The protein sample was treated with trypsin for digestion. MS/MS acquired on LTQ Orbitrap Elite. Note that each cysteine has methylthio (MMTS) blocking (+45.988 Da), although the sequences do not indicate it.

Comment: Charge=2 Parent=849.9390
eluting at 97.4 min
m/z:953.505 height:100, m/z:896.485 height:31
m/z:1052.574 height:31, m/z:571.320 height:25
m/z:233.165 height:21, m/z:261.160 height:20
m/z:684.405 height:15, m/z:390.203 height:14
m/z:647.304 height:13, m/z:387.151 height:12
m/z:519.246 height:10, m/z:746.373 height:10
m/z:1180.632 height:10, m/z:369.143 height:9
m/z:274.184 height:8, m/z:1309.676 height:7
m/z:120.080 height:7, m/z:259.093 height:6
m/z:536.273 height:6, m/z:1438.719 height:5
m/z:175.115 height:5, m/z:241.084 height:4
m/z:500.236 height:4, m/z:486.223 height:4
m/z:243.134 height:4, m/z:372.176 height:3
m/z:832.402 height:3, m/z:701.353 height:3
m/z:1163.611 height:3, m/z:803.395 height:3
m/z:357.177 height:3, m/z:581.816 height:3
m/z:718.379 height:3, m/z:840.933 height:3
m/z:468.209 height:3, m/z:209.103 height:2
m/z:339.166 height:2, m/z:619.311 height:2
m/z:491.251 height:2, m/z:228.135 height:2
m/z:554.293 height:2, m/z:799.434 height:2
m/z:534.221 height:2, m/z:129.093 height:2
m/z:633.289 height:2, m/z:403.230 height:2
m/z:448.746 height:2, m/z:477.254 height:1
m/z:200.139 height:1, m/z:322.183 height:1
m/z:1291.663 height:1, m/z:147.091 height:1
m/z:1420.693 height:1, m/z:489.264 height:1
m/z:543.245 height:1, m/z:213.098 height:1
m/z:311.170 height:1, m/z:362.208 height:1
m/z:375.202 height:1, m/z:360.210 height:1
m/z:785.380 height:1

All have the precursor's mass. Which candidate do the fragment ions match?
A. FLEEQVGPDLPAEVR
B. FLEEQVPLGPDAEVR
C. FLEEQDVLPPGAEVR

A, FLEEQVGPDLPAEVR.

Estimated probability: 0.99
Annotated peaks: 403.230: y3, 571.320: y5, 684.405: y6, 799.434: y7, 896.485: y8, 448.746: y8^2, 953.505: y9, 477.254: y9^2, 1052.574: y10, 1180.632: y11, 1309.676: y12, 1438.719: y13, 261.160: b2, 390.203: b3, 519.246: b4, 647.304: b5, 746.373: b6, 803.395: b7, 554.293: y5-NH3, 1163.611: y11-NH3, 581.816: y11-H2O^2, 1291.663: y12-H2O, 785.380: b7-H2O, 233.165: a2, 362.208: a3, 491.251: a4, 619.311: a5, 718.379: a6, 840.933: precursor-H2O^2, 200.139: QV-CO internal, 228.135: QV internal, 241.084: EE-H2O internal, 243.134: LE internal, 259.093: EE internal, 339.166: EQV-H2O internal, 357.177: EQV internal, 369.143: EEQ-H2O internal, 372.176: LEE internal, 387.151: EEQ internal, 486.223: EEQV internal, 500.236: LEEQ internal, 120.080: immonium F